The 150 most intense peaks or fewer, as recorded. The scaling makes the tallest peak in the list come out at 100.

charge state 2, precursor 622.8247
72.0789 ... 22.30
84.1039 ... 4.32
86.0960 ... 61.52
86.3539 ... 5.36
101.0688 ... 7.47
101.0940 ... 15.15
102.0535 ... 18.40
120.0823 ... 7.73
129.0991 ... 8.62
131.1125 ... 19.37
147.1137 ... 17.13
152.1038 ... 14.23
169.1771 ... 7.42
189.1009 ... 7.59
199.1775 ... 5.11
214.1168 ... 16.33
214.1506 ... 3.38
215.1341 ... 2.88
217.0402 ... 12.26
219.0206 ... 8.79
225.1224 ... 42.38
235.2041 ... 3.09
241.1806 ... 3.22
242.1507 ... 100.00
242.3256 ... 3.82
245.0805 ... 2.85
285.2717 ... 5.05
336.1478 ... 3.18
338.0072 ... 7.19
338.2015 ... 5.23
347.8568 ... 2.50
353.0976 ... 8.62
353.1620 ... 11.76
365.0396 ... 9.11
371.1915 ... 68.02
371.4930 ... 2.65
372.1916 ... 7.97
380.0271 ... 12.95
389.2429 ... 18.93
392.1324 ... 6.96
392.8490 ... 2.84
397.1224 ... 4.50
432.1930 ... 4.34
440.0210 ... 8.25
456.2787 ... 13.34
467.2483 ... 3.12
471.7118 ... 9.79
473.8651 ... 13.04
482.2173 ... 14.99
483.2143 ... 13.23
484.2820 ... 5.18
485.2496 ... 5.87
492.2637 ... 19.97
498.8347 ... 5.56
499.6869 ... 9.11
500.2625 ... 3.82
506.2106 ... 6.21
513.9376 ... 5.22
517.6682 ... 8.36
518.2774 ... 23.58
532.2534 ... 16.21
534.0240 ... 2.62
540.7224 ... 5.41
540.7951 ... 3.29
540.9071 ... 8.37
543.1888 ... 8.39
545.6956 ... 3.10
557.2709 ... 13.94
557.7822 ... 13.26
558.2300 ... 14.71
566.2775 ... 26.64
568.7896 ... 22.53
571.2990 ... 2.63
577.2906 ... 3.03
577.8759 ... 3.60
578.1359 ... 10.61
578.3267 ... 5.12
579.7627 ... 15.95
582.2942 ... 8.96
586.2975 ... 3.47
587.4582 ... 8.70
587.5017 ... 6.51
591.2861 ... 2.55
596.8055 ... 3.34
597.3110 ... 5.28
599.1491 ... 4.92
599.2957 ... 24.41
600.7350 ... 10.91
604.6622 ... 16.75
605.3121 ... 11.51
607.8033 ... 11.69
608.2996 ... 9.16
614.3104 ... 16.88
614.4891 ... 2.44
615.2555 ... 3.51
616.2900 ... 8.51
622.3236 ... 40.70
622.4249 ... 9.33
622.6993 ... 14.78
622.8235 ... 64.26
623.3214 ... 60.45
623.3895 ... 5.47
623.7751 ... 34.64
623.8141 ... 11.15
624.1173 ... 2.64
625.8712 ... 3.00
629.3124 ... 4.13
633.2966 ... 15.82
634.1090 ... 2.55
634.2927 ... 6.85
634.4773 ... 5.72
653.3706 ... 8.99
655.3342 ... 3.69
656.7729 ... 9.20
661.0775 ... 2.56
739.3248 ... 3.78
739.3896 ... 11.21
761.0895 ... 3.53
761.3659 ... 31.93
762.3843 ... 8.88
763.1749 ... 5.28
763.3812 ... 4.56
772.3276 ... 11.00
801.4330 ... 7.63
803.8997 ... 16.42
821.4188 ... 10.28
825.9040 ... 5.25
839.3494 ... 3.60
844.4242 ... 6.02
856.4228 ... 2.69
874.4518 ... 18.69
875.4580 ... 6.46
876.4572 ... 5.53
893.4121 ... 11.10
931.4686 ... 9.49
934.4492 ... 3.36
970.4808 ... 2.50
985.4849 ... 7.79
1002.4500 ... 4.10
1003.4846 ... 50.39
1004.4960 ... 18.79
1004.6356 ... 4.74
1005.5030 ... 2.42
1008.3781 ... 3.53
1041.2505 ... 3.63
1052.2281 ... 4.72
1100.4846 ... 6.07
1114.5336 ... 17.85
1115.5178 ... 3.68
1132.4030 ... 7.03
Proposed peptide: LQEIQDELEK, probability 99%
Elemental formula: C53H89N13O21 | Calculated mass: 1243.6296 Da | Error: +4.2 ppm | Bonds covered: 8 of 9 | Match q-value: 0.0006 | Protein: Protein SET (L484_015928, W9RA90) | Protein positions: 34-43 | Observed mass: 1243.635 Da
Fragment matches:
  86.10 immonium L/I
  102.05 immonium E
  147.11 y1
  214.15 a2
  225.12 b2-NH3
  242.15 b2
  371.19 b3
  372.19 b3 iso1
  389.24 y3
  456.28 a4
  467.25 b4-NH3
  484.28 b4
  500.26 y4-H2O
  518.28 y4
  557.27 y9-H2O^2
  566.28 y9^2
  614.31 p-NH3^2
  616.29 y5-NH3
  622.82 p^2
  623.32 p^2 iso1
  633.30 y5
  761.37 y6
  856.42 y7-H2O
  874.45 y7
  875.46 y7 iso1
  876.46 y7 iso2
  985.48 y8-H2O
  1003.48 y8
  1004.50 y8 iso1
  1005.50 y8 iso2
  1114.53 y9-NH3

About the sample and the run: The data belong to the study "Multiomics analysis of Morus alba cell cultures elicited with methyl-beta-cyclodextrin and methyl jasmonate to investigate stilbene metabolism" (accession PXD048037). Source species: Morus alba. The digesting enzyme was trypsin. Instrument = 6550 iFunnel Q-TOF LC/MS; fragmentation = CID.